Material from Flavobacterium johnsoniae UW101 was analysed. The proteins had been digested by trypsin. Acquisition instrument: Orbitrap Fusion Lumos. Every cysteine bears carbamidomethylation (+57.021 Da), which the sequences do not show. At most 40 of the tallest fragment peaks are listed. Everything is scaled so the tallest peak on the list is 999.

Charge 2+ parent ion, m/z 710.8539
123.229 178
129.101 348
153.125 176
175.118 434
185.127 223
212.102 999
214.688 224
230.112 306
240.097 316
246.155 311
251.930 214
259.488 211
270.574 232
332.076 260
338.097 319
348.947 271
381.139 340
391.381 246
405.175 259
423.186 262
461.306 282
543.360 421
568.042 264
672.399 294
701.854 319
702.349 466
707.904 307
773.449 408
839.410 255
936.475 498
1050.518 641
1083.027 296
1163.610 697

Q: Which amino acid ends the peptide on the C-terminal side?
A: Arginine, R.

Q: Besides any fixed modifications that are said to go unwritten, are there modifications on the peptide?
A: Yes (dioxidation on M5).

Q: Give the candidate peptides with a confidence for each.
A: QEINM[Dioxidation]TEALIAR (90%)

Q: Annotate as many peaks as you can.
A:
mz,ion
1163.610,y10
1050.518,y9
936.475,y8
702.349,precursor-NH3++
175.118,y1
543.360,y5
773.449,y7
701.854,precursor-H2O++
240.097,b2-H2O
246.155,y2
230.112,a2
672.399,y6
185.127,internal-AL